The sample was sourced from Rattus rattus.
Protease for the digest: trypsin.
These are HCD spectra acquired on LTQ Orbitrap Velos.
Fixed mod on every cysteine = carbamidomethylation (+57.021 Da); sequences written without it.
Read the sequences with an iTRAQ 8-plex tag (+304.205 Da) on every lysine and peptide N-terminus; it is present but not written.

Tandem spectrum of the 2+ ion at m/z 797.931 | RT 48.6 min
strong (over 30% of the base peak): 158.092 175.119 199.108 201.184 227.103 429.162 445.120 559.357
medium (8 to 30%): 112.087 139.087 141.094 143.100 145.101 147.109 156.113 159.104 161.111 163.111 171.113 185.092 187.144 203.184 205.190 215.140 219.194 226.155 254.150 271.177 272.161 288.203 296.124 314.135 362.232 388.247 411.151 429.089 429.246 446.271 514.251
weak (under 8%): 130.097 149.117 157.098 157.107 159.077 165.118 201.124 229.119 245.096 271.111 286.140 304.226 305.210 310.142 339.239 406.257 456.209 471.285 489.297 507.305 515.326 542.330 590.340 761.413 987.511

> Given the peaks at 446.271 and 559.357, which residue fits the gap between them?
Subtraction gives 113.086, which matches the residue mass of leucine or isoleucine (L/I) (113.084).

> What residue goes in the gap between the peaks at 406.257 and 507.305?
A difference of 101.048 is observed; it matches threonine (T), residue mass 101.048.

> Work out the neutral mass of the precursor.
1593.847 Da, i.e. (m/z − 1.00728) × 2.

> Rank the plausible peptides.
{"TTTPESDLGTLR": "99%"}

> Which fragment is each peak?
175.119  y1
429.162  internal PESD
559.357  y5
158.092  y1-NH3
271.177  y2-NH3
314.135  internal PES
254.150  internal LGT-H2O
272.161  internal LGT
288.203  y2
296.124  internal PES-H2O
112.087  Imm-R-NH3
429.246  y4-NH3
446.271  y4
489.297  b2-H2O
406.257  b1
286.140  internal DLG
590.340  b3-H2O
761.413  y7
542.330  y5-NH3
987.511  y9
507.305  b2
157.107  y1-H2O
305.210  intact tag

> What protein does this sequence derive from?
Teneurin transmembrane protein 3 (Tenm3, A0ABK0M886, Rattus norvegicus), residues 2573 to 2584.

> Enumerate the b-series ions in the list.
b1 and b2.

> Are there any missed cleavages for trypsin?
No missed cleavages.

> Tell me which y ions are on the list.
y1, y2, y4, y5, y7 and y9.